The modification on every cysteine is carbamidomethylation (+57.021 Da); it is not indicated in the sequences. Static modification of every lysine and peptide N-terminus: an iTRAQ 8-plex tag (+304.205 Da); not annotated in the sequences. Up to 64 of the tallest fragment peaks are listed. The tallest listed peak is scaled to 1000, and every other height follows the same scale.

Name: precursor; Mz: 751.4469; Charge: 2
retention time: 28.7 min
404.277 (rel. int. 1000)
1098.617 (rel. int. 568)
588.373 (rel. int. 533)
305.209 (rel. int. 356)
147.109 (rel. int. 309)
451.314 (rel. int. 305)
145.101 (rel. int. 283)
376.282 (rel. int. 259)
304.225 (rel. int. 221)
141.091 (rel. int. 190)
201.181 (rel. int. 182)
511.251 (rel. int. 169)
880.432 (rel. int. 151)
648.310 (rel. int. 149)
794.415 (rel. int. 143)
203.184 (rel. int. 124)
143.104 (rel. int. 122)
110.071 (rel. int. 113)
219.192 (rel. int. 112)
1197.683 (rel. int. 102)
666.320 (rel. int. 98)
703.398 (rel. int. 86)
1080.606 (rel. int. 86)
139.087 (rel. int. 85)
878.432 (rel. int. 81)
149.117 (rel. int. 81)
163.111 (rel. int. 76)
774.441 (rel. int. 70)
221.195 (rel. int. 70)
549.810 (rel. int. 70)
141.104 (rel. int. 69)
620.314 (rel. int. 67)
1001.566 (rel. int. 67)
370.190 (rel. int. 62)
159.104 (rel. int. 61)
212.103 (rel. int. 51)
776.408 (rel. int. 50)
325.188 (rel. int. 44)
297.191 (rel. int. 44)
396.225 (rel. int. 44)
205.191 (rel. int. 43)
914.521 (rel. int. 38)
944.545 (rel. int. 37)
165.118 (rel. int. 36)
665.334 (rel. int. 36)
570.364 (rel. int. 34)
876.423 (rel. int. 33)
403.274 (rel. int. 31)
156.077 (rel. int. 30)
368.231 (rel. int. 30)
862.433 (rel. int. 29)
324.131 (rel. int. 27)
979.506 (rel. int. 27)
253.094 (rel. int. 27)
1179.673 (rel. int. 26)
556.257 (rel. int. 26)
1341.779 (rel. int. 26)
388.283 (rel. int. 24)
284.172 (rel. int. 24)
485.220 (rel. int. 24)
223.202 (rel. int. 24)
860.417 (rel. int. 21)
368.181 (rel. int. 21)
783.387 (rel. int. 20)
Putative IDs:
* VPGGLADHK (confidence 99%)
Mods: only the fixed ones | Chemical formula: C53[13C]14H112N18[15N]2O18 | Calculated monoisotopic mass: 1500.8874 Da | Intensity explained: 53% | Backbone bonds with an ion: 7 of 8 | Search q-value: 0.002 | Order not fixed by the main ion series: G4-L5
Annotated peaks:
404.277 (rel. int. 1000) [b1+]
1098.617 (rel. int. 568) [y8+]
588.373 (rel. int. 533) [y2+]
305.209 (rel. int. 356) [intact tag]
147.109 (rel. int. 309) [unknown]
451.314 (rel. int. 305) [y1+]
145.101 (rel. int. 283) [unknown]
376.282 (rel. int. 259) [a1+]
304.225 (rel. int. 221) [unknown]
141.091 (rel. int. 190) [unknown]
201.181 (rel. int. 182) [unknown]
511.251 (rel. int. 169) [internal PGGLAD]
880.432 (rel. int. 151) [unknown]
648.310 (rel. int. 149) [unknown]
794.415 (rel. int. 143) [unknown]
203.184 (rel. int. 124) [unknown]
143.104 (rel. int. 122) [unknown]
110.071 (rel. int. 113) [Imm-H]
219.192 (rel. int. 112) [unknown]
1197.683 (rel. int. 102) [unknown]
666.320 (rel. int. 98) [unknown]
703.398 (rel. int. 86) [y3+]
1080.606 (rel. int. 86) [y8-H2O+]
139.087 (rel. int. 85) [unknown]
878.432 (rel. int. 81) [unknown]
149.117 (rel. int. 81) [unknown]
163.111 (rel. int. 76) [unknown]
774.441 (rel. int. 70) [y4+]
221.195 (rel. int. 70) [unknown]
549.810 (rel. int. 70) [y8++]
141.104 (rel. int. 69) [unknown]
620.314 (rel. int. 67) [unknown]
1001.566 (rel. int. 67) [y7+]
370.190 (rel. int. 62) [unknown]
159.104 (rel. int. 61) [unknown]
212.103 (rel. int. 51) [internal PGG]
776.408 (rel. int. 50) [unknown]
325.188 (rel. int. 44) [internal PGGL]
297.191 (rel. int. 44) [unknown]
396.225 (rel. int. 44) [unknown]
205.191 (rel. int. 43) [unknown]
914.521 (rel. int. 38) [b7+]
944.545 (rel. int. 37) [y6+]
165.118 (rel. int. 36) [unknown]
665.334 (rel. int. 36) [unknown]
570.364 (rel. int. 34) [y2-H2O+]
876.423 (rel. int. 33) [unknown]
403.274 (rel. int. 31) [unknown]
156.077 (rel. int. 30) [unknown]
368.231 (rel. int. 30) [unknown]
862.433 (rel. int. 29) [unknown]
324.131 (rel. int. 27) [internal ADH]
979.506 (rel. int. 27) [unknown]
253.094 (rel. int. 27) [internal DH]
1179.673 (rel. int. 26) [unknown]
556.257 (rel. int. 26) [unknown]
1341.779 (rel. int. 26) [unknown]
388.283 (rel. int. 24) [unknown]
284.172 (rel. int. 24) [unknown]
485.220 (rel. int. 24) [unknown]
223.202 (rel. int. 24) [unknown]
860.417 (rel. int. 21) [unknown]
368.181 (rel. int. 21) [unknown]
783.387 (rel. int. 20) [unknown]

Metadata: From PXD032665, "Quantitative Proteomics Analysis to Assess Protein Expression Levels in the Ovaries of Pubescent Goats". organism=Capra hircus. The proteins underwent trypsin digestion. Data were collected on Q Exactive HF.